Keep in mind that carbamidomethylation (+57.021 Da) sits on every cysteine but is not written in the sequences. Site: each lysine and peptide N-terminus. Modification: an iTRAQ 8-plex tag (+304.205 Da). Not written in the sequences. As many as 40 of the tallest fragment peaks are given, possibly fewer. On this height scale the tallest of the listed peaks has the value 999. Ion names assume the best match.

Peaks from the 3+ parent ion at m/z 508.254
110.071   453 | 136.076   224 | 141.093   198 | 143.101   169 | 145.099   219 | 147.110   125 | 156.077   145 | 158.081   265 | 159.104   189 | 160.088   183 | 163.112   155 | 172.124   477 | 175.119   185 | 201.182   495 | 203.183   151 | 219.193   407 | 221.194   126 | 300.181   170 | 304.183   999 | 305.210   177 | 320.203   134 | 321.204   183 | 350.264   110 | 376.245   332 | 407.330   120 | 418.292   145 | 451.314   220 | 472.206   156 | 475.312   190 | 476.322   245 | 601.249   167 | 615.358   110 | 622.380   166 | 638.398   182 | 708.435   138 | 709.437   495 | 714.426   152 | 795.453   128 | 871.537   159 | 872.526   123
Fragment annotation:
| m/z | ion |
|---|---|
| 110.071 | immonium H |
| 136.076 | immonium Y |
| 475.312 | b2 |
| 175.119 | y1 |
| 305.210 | intact tag |
| 601.249 | y4 |
| 622.380 | b3 |
| 472.206 | y3 |
| 418.292 | b1 |
First choice: IGFYHEHCR - 80%
Measured neutral mass: 1521.740 Da

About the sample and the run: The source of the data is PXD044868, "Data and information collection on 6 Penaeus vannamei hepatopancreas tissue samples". The sample material stems from Penaeus vannamei. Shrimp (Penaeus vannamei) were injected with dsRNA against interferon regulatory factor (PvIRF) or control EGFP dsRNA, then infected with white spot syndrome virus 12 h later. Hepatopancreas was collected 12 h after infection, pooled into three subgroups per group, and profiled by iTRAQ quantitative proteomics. The protein sample was treated with trypsin for digestion. Instrument used: Q Exactive HF.